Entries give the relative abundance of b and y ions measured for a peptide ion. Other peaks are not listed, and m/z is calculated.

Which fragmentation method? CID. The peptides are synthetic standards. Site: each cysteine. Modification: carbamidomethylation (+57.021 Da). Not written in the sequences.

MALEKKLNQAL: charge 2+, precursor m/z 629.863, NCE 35
203.085	22	b2
203.139	22	y2
287.157	1	b5^2
316.169	29	b3
331.198	3	y3
351.204	1	b6^2
407.746	6	b7^2
407.761	6	y7^2
445.212	30	b4
445.241	30	y4
464.768	5	b8^2
472.282	8	y8^2
528.797	100	b9^2
528.824	100	y9^2
558.325	5	y5
564.316	89	b10^2
564.343	89	y10^2
573.307	47	b5
686.420	36	y6
701.401	13	b6
814.486	83	b7
814.515	83	y7
928.528	15	b8
943.557	31	y8
1056.587	16	b9
1056.641	16	y9
1127.624	5	b10
1127.678	5	y10

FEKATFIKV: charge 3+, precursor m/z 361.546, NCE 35
118.086	11	y1
180.136	4	y3^2
203.110	2	b3^2
238.629	3	b4^2
246.181	22	y2
253.670	53	y4^2
277.118	27	b2
289.153	42	b5^2
304.194	20	y5^2
339.713	26	y6^2
359.265	1	y3
403.760	68	y7^2
405.213	10	b3
419.229	3	b7^2
468.282	100	y8^2
476.250	12	b4
483.276	25	b8^2
506.334	66	y4
577.298	19	b5
607.381	5	y5
678.419	3	y6
724.366	4	b6
837.451	5	b7

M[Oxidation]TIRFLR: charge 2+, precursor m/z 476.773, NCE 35
175.119	84	y1
249.090	11	b2
259.641	3	b4^2
288.203	14	y2
296.190	6	y4^2
333.176	5	b5^2
352.732	16	y5^2
362.174	14	b3
403.256	12	y6^2
435.271	61	y3
518.276	15	b4
591.373	6	y4
665.344	18	b5
704.457	3	y5
778.428	100	b6
805.504	6	y6

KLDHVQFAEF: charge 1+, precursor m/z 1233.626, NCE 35
357.213	1	b3
366.166	1	y3
494.272	6	b4
513.234	1	y4
593.341	25	b5
641.293	3	y5
721.399	14	b6
740.361	4	y6
868.468	31	b7
877.420	34	y7
939.505	47	b8
992.447	9	y8
1068.547	100	b9
1105.531	8	y9

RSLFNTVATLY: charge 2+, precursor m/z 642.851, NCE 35
182.081	3	y1
244.140	1	b2
295.165	29	y2
357.224	1	b3
360.195	1	b6^2
396.213	12	y3
409.730	9	b7^2
445.248	7	b8^2
467.250	22	y4
495.772	48	b9^2
504.293	5	b4
552.314	100	b10^2
566.318	5	y5
618.336	4	b5
667.366	2	y6
719.383	6	b6
781.409	2	y7
818.452	42	b7
889.489	36	b8
928.477	1	y8
990.537	56	b9
1041.562	1	y9
1103.621	21	b10

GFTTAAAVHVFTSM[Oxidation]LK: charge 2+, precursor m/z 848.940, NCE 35
260.197	2	y2
306.145	4	b3
407.193	4	b4
407.232	4	y3
478.230	6	b5
478.253	6	b10^2
494.264	22	y4
539.292	3	y9^2
549.267	7	b6
551.788	2	b11^2
574.810	7	y10^2
595.312	12	y5
602.311	15	b12^2
610.329	9	y11^2
620.304	51	b7
645.828	6	b13^2
645.847	6	y12^2
696.371	13	y13^2
719.345	16	b14^2
719.372	16	b8
742.380	38	y6
746.895	19	y14^2
775.887	6	b15^2
820.429	37	y15^2
841.449	20	y7
856.431	8	b9
955.500	26	b10
978.508	100	y8
1077.576	49	y9
1102.568	17	b11
1148.613	50	y10
1203.616	11	b12
1219.650	45	y11
1290.648	12	b13
1290.688	12	y12
1391.735	2	y13
1437.683	4	b14
1492.783	1	y14
1550.767	8	b15
1639.851	1	y15

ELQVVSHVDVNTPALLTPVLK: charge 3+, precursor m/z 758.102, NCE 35
243.134	1	b2
260.197	2	y2
279.186	1	y5^2
335.729	1	y6^2
359.265	1	y3
371.193	1	b3
392.271	1	y7^2
397.214	5	b7^2
446.748	1	b8^2
456.318	28	y4
470.261	3	b4
476.315	61	y9^2
504.261	3	b9^2
526.839	11	y10^2
553.796	8	b10^2
557.366	37	y5
569.329	4	b5
583.861	3	y11^2
610.817	12	b11^2
633.395	3	y12^2
656.361	1	b6
661.341	54	b12^2
670.450	35	y6
690.909	2	y13^2
709.867	3	b13^2
740.443	25	y14^2
745.386	6	b14^2
783.534	23	y7
793.420	18	b7
801.928	29	b15^2
808.972	3	y15^2
852.488	3	y16^2
854.571	16	y8
858.470	38	b16^2
892.489	6	b8
902.022	2	y17^2
908.994	41	b17^2
951.557	100	y18^2
951.624	100	y9
957.520	1	b18^2
1007.054	6	b19^2
1007.516	17	b9
1015.586	3	y19^2
1052.671	4	y10
1063.596	9	b20^2
1072.128	1	y20^2
1106.584	19	b10
1166.714	3	y11
1220.627	14	b11
1265.783	1	y12
1321.675	28	b12
1479.878	1	y14

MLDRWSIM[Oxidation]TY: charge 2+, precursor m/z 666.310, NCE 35
245.132	3	b2
283.129	36	y2
351.673	1	b5^2
360.159	3	b3
395.189	1	b6^2
430.164	42	y3
451.731	1	b7^2
516.260	19	b4
525.249	21	b8^2
543.248	19	y4
544.247	6	y8^2
575.773	70	b9^2
600.790	3	y9^2
630.280	10	y5
702.339	23	b5
789.371	26	b6
816.360	8	y6
902.455	100	b7
972.461	4	y7
1049.491	76	b8
1087.488	14	y8
1150.538	8	b9
1200.572	2	y9